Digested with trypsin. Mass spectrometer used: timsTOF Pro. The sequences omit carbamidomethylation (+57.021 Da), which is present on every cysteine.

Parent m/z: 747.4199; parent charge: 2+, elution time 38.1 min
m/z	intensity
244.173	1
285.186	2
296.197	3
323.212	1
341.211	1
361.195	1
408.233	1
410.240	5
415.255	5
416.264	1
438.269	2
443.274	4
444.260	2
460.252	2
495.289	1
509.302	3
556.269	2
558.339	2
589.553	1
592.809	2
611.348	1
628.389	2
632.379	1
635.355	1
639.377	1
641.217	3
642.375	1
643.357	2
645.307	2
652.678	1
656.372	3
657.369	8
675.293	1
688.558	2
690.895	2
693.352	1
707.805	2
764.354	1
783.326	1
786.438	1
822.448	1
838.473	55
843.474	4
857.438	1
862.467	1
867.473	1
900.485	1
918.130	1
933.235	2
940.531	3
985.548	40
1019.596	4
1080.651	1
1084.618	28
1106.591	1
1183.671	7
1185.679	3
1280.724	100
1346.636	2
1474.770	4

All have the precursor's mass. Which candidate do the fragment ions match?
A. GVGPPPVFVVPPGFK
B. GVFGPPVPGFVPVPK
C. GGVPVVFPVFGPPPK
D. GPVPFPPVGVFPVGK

The answer is C. The b and y ion matches total 3 for A, 0 for B, 10 for C and 0 for D.

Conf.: 99%
Peak labels: 296.197 is int(VPV); 341.211 is y3; 410.240 is b5; 438.269 is y4; 495.289 is y5; 509.302 is b6; 656.372 is b7; 838.473 is y8; 985.548 is y9; 1084.618 is y10; 1183.671 is y11; 1280.724 is y12